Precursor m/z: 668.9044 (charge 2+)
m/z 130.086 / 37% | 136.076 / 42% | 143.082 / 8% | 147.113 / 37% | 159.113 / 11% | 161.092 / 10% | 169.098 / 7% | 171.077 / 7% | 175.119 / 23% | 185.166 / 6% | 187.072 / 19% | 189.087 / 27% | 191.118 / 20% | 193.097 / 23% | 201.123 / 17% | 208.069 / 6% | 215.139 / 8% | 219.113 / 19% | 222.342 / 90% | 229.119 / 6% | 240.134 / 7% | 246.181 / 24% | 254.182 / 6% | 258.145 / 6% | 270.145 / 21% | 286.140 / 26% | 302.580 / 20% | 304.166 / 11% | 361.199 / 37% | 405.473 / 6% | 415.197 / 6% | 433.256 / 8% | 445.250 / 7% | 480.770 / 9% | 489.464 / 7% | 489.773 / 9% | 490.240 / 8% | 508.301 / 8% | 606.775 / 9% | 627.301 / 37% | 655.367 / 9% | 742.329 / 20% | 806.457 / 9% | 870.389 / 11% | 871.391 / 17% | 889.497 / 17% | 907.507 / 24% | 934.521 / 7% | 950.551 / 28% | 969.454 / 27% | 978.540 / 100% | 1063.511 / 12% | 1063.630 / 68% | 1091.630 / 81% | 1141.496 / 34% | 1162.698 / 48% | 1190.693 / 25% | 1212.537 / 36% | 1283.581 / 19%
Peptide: YLRPLYTALVK - 99%
Mods: none | Elemental formula: C65H105N15O15 | Mass error: +2.1 ppm | Cleavages seen: 6 of 10 | Species: Cajanus cajan | Order not shown by the fragments: Y1-R3, P4-Y6
Fragment matches: 130.086: y1-17, 136.076: Y immonium, 147.113: y1, 246.181: y2, 433.256: b3, 445.250: b7-18^2, 480.770: b8-18^2, 489.773: b8^2, 806.457: b6, 889.497: b7-18, 907.507: b7, 950.551: a8, 978.540: b8, 1063.630: a9, 1091.630: b9, 1162.698: a10, 1190.693: b10
Probable co-eluting peptide: TSVEGVFAAGDVQDHEWR/3 at m/z 668.31, with 175.119: y1, 189.087: b2, 361.199: y2, 490.240: y3, 627.301: y4, 742.329: y5, 870.389: y6, 969.454: y7, 1141.496: y9, 1212.537: y10, 1283.581: y11

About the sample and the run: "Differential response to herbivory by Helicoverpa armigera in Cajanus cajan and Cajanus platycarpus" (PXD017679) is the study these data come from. Biological source: Cajanus cajan. Experimental condition: material: leaf. Proteins were proteolysed with trypsin. Data were collected on Q Exactive HF.